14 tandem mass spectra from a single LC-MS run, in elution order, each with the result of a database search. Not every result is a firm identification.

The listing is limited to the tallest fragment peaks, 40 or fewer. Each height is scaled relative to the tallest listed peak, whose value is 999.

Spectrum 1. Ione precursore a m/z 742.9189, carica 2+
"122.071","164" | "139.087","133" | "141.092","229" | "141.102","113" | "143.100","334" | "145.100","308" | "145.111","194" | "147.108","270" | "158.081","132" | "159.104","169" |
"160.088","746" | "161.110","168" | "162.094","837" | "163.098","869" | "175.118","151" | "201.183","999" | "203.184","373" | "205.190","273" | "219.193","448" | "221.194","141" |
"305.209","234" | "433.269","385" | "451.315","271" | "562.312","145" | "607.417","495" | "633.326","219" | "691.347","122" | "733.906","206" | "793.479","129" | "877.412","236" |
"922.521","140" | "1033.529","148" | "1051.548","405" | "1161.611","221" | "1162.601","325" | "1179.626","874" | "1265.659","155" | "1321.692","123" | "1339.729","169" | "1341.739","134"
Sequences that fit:
1) [+304.2054]-QEEADRK[+304.2054] picked at isotope +1 | 95%
Modified residues: an iTRAQ 8-plex tag on the N-terminus and an iTRAQ 8-plex tag on K7
Monoisotopic mass: 1482.8252 Da
Labelled peaks: cleaved tag at 305.21, b1+ at 433.27, y1+ at 451.32, b2+ at 562.31, y2+ at 607.42, b3+ at 691.35, precursor-NH3++ at 733.91, y4+ at 793.48, b5+ at 877.41, y5+ at 922.52, b6+ at 1033.53, y6+ at 1051.55

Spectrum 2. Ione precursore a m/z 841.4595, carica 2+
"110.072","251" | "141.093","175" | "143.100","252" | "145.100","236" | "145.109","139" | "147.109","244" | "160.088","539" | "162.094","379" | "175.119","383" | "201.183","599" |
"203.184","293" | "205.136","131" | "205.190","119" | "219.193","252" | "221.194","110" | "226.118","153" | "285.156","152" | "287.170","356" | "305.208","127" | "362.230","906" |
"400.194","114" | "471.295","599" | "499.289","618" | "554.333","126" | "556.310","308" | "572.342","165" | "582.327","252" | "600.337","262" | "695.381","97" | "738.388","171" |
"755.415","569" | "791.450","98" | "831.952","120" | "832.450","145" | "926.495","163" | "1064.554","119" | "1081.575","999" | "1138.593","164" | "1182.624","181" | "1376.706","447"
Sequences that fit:
1) [+304.2054]-GHTPTQPGALNQR picked at isotope +1 | 85%
2) another sequence or form | 15%
Modified residues: an iTRAQ 8-plex tag on the N-terminus
Monoisotopic mass: 1679.9010 Da
Labelled peaks: H immonium at 110.07, y1+ at 175.12, int. QP at 226.12, b1+ at 362.23, y3-NH3+ at 400.19, a2+ at 471.30, b2+ at 499.29, a3+ at 572.34, b3-H2O+ at 582.33, b3+ at 600.34, y7-NH3+ at 738.39, y7+ at 755.42, precursor-H2O++ at 831.95, precursor-NH3++ at 832.45, b6+ at 926.50, y10-NH3+ at 1064.55, y10+ at 1081.58, y11+ at 1182.62

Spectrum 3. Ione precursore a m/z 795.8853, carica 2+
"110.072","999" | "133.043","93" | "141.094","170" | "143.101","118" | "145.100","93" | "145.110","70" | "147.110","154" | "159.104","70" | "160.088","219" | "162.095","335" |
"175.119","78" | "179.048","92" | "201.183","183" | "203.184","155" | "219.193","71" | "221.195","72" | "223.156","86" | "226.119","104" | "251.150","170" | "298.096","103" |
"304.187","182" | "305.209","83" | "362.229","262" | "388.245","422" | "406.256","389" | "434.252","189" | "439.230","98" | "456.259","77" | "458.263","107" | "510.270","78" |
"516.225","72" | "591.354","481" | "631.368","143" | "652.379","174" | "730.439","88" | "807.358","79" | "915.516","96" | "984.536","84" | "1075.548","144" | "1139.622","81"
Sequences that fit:
1) [+304.2054]-TPGAVNAC[+57.0215]HLSC[+57.0215] | 99%
Modified residues: an iTRAQ 8-plex tag on the N-terminus, carbamidomethylation on C8 and carbamidomethylation on C12
Monoisotopic mass: 1589.7597 Da
Mass error: -2.3 ppm
Labelled peaks: H immonium at 110.07, C(cam) immonium at 133.04, y1+ at 179.05, int. PGA at 226.12, b1+ at 406.26, int. PGAVN at 439.23, int. PGAVNA at 510.27, y4+ at 516.23, b4+ at 631.37, b5+ at 730.44, b7+ at 915.52, b8+ at 1075.55

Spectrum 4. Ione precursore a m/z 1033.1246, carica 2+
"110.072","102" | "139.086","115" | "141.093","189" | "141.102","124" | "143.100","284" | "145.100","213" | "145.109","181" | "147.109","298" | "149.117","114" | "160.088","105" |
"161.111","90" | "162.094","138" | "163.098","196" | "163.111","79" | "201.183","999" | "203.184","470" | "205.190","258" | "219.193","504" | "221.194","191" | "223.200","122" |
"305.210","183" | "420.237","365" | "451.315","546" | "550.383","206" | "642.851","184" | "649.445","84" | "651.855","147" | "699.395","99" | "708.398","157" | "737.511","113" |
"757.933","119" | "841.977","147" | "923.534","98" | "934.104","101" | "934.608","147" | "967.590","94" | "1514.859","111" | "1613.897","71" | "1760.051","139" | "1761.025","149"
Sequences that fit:
1) [+304.2054]-DK[+304.2054]GEYTLVVK[+304.2054] picked at isotope +1 | 99%
Modified residues: an iTRAQ 8-plex tag on the N-terminus, an iTRAQ 8-plex tag on K2 and an iTRAQ 8-plex tag on K10
Monoisotopic mass: 2063.2395 Da
Labelled peaks: cleaved tag at 305.21, b1+ at 420.24, y1+ at 451.32, y2+ at 550.38, b6-H2O++ at 642.85, y3+ at 649.45, b6++ at 651.86, b7-H2O++ at 699.40, b7++ at 708.40, b8++ at 757.93, b8+ at 1514.86

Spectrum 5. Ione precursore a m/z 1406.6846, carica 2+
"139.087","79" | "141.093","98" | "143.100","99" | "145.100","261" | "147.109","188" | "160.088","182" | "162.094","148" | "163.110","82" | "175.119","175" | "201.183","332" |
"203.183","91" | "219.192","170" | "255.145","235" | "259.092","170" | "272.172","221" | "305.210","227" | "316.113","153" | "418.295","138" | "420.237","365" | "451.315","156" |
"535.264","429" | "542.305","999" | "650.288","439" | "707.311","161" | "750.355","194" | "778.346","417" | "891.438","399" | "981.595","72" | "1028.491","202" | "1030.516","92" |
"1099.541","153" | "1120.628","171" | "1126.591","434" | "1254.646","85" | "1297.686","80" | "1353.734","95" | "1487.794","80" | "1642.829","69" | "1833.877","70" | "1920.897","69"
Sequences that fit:
1) [+304.2054]-DDDGALHAAC[+57.0215]QVQPSATLDAAQPR picked at isotope +1 | 98%
Modified residues: an iTRAQ 8-plex tag on the N-terminus and carbamidomethylation on C10
Monoisotopic mass: 2810.3560 Da
Labelled peaks: y1+ at 175.12, y2-NH3+ at 255.15, y2+ at 272.17, cleaved tag at 305.21, b1+ at 420.24, b2+ at 535.26, y5+ at 542.31, b3+ at 650.29, b4+ at 707.31, a5+ at 750.36, b5+ at 778.35, b6+ at 891.44, b7+ at 1028.49, b8+ at 1099.54, y11+ at 1126.59, y12+ at 1254.65, y13+ at 1353.73, y18+ at 1920.90

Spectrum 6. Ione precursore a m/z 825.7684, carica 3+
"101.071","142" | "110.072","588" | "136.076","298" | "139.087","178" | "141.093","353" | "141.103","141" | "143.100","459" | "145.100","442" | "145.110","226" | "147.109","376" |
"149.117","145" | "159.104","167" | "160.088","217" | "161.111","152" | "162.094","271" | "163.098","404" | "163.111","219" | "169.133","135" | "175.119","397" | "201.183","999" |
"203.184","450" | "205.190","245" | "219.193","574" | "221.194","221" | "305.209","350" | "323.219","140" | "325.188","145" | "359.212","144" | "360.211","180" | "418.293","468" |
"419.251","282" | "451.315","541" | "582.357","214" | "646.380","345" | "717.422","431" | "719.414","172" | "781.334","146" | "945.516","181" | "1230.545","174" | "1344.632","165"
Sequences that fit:
1) [+304.2054]-NLNAPVQPFEDPEHMK[+304.2054] picked at isotope +1 | 90%
Modified residues: an iTRAQ 8-plex tag on the N-terminus and an iTRAQ 8-plex tag on K16
Monoisotopic mass: 2473.2885 Da
Labelled peaks: Q immonium at 101.07, H immonium at 110.07, cleaved tag at 305.21, int. PVQ at 325.19, y3++ at 360.21, b1+ at 419.25, y1+ at 451.32, y2+ at 582.36, b3+ at 646.38, b4+ at 717.42, y3+ at 719.41, y5+ at 945.52

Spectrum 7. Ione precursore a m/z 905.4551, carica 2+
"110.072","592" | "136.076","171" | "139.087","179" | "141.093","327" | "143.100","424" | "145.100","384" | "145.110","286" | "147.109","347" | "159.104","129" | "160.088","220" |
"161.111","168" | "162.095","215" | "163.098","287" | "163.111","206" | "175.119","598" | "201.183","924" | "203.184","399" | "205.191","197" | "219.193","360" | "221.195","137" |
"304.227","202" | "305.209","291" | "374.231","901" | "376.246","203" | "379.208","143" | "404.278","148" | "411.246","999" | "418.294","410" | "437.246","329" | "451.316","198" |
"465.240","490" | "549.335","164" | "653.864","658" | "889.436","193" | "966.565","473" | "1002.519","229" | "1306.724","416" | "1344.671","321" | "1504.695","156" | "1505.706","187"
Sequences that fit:
1) [+304.2054]-C[+57.0215]PENAFFLDHVR picked at isotope +1 | 40%
2) another sequence or form | 60%
Labelled peaks: H immonium at 110.07, y1+ at 175.12, y3+ at 411.25, a1+ at 437.25, b1+ at 465.24, y11+ at 1344.67

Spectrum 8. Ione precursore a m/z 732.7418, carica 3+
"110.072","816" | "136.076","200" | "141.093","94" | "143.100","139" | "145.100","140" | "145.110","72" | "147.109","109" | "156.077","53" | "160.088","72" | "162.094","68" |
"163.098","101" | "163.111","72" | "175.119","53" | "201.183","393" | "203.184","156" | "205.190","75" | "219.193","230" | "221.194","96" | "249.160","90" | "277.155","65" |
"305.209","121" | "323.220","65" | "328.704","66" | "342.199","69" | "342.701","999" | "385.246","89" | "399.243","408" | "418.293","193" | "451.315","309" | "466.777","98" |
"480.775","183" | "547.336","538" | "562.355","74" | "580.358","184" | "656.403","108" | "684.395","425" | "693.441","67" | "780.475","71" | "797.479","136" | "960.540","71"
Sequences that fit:
1) [+304.2054]-LEHLYLN[+0.9840]NNSIEK[+304.2054] | 30%
2) [+304.2054]-LEHLYLNN[+0.9840]NSIEK[+304.2054] | 30%
3) [+304.2054]-LEHLYLNNN[+0.9840]SIEK[+304.2054] | 25%
4) [+304.2054]-LEHLYLNNNSIEK[+304.2054] picked at isotope +1 | 10%
Labelled peaks for the first candidate: H immonium at 110.07, Y immonium at 136.08, int. LY-CO at 249.16, int. LY at 277.16, cleaved tag at 305.21, b3++ at 342.70, b4++ at 399.24, b1+ at 418.29, y1+ at 451.32, b5++ at 480.78, b2+ at 547.34, y2+ at 580.36, a3+ at 656.40, b3+ at 684.40, y3+ at 693.44, y4+ at 780.48, b4+ at 797.48, b5+ at 960.54

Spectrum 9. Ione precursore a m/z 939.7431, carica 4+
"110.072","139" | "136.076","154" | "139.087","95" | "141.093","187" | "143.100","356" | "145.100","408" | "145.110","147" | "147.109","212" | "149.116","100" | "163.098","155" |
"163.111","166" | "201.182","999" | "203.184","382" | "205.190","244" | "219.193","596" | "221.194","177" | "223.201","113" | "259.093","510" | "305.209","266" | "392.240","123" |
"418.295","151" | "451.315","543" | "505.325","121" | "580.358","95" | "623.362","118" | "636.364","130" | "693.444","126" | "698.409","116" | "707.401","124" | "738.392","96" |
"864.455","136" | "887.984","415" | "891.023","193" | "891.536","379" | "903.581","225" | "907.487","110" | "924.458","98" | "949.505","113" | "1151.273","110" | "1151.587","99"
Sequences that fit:
1) [+304.2054]-SLMASEEEYSTK[+304.2054]EDK[+304.2054]YEEEIK[+304.2054] picked at isotope +1 | 85%
2) another sequence or form | 15%
Modified residues: an iTRAQ 8-plex tag on the N-terminus, an iTRAQ 8-plex tag on K12, an iTRAQ 8-plex tag on K15 and an iTRAQ 8-plex tag on K21
Monoisotopic mass: 3753.9581 Da
Labelled peaks: Y immonium at 136.08, cleaved tag at 305.21, b1+ at 392.24, y1+ at 451.32, b2+ at 505.33, b3+ at 636.36, y3+ at 693.44, b4+ at 707.40

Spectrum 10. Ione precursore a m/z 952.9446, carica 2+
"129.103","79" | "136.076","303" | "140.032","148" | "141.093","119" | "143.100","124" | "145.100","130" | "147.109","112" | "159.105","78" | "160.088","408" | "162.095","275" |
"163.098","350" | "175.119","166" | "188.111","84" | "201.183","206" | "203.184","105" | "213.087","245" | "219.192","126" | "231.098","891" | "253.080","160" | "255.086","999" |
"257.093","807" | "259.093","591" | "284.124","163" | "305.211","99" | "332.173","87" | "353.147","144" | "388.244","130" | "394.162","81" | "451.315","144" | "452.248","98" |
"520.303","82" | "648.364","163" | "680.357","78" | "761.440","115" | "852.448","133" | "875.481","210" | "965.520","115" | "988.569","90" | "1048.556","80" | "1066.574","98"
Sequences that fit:
1) [+304.2054]-M[+15.9949]VETALTPDAC[+57.0215]YPD picked at isotope +2 | 99%
Modified residues: an iTRAQ 8-plex tag on the N-terminus, oxidation on M1 and carbamidomethylation on C11
Monoisotopic mass: 1901.8694 Da
Labelled peaks: Y immonium at 136.08, y2-H2O+ at 213.09, y2+ at 231.10, int. PDA at 284.12, cleaved tag at 305.21, y3+ at 394.16, b1+ at 452.25, b3+ at 680.36, b5+ at 852.45, b6+ at 965.52, b7-H2O+ at 1048.56, b7+ at 1066.57

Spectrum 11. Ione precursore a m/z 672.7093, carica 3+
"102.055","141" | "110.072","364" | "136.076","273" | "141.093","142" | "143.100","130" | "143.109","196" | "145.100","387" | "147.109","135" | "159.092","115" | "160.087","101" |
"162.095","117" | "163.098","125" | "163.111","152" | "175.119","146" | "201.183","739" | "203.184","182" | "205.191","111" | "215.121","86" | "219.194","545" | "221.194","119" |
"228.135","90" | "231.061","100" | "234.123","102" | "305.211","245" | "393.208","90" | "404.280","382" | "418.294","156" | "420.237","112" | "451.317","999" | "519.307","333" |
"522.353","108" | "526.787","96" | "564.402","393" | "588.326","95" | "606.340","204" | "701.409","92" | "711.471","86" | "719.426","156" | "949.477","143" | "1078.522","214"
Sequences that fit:
1) [+304.2054]-VDSLN[+0.9840]DEINFLK[+304.2054] | 95%
Modified residues: an iTRAQ 8-plex tag on the N-terminus, deamidation on N5 and an iTRAQ 8-plex tag on K12
Monoisotopic mass: 2015.1036 Da
Mass error: +1.2 ppm
Labelled peaks: E immonium at 102.06, cleaved tag at 305.21, b1+ at 404.28, y1+ at 451.32, b2+ at 519.31, y2+ at 564.40, b3-H2O+ at 588.33, b3+ at 606.34, b4-H2O+ at 701.41, y3+ at 711.47, b4+ at 719.43, b6+ at 949.48, b7+ at 1078.52

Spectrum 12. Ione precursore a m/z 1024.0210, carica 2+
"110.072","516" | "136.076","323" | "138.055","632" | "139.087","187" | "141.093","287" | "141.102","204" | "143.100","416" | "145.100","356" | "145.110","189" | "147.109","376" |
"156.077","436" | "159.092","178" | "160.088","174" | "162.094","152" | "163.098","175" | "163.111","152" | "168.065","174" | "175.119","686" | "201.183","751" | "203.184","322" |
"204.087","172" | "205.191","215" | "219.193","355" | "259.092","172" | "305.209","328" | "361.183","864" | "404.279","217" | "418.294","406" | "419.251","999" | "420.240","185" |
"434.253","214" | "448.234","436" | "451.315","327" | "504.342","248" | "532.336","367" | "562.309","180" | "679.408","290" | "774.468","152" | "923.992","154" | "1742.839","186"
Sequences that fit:
1) [+304.2054]-NIFLQYASTEVDGER picked at isotope +1 | 45%
2) another sequence or form | 55%
Labelled peaks: Y immonium at 136.08, y1+ at 175.12, y3+ at 361.18, b1+ at 419.25, a2+ at 504.34, b2+ at 532.34, b3+ at 679.41

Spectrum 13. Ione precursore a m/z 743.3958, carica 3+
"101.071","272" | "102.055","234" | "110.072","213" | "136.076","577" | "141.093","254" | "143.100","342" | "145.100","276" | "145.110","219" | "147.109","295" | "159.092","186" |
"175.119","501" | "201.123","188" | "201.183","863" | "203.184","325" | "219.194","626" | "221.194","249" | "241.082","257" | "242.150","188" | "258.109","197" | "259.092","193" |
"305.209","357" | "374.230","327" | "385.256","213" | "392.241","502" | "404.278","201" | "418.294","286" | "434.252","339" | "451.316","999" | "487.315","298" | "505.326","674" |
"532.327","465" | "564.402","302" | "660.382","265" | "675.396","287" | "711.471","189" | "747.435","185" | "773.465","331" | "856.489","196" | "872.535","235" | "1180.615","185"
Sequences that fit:
1) [+304.2054]-SIPTC[+57.0215]TDFEVIQFPLR picked at isotope +1 | 99%
Modified residues: an iTRAQ 8-plex tag on the N-terminus and carbamidomethylation on C5
Monoisotopic mass: 2226.1661 Da
Labelled peaks: Q immonium at 101.07, E immonium at 102.06, y1+ at 175.12, y3+ at 385.26, b1+ at 392.24, b2-H2O+ at 487.32, b2+ at 505.33, y4+ at 532.33, y5+ at 660.38, y6+ at 773.47, y7+ at 872.54

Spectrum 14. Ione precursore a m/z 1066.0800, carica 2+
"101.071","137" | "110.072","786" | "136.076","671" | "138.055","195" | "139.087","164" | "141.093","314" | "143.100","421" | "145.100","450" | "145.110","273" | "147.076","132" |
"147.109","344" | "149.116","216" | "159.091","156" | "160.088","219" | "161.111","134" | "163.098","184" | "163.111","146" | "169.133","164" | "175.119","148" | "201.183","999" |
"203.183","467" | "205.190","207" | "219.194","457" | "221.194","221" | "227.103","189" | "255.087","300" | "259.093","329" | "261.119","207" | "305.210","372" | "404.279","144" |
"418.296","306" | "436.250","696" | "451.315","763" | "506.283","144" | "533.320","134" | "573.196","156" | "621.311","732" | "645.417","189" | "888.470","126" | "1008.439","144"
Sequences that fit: no peptide assigned

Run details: Origin (species): Homo sapiens. Recorded for this sample: material: uterosacral ligament connective tissue. enzyme=trypsin. Acquisition instrument: Q Exactive.